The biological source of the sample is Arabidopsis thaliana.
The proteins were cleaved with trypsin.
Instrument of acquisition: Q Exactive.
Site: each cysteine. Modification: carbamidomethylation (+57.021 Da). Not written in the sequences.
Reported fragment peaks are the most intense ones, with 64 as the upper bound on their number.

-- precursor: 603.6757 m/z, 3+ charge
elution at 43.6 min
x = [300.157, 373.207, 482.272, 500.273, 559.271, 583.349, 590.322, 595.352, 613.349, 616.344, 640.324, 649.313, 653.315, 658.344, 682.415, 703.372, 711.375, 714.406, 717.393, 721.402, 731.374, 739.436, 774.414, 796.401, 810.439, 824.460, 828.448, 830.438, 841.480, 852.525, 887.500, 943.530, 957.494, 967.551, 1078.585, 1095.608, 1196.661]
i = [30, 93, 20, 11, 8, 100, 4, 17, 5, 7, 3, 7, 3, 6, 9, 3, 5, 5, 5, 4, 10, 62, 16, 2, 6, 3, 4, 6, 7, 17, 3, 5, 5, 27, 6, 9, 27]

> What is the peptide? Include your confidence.
DAIVTITQDLGVPLPEK (very strong)

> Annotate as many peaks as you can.
300.157 is b3, 373.207 is y3, 500.273 is b5, 583.349 is y5, 590.322 is y11-NH3^2+, 595.352 is b6-H2O, 682.415 is y6, 714.406 is b7, 739.436 is y7, 824.460 is b8-H2O, 852.525 is y8, 957.494 is b9, 967.551 is y9, 1078.585 is y10-NH3, 1095.608 is y10, 1196.661 is y11
Probable co-eluting peptide: RM[+15.9949]PTFFETFPVVLVDGDGIVR, charge 4, m/z 603.57; its peaks: 616.344 is y6, 649.313 is b5, 731.374 is y7, 830.438 is y8, 943.530 is y9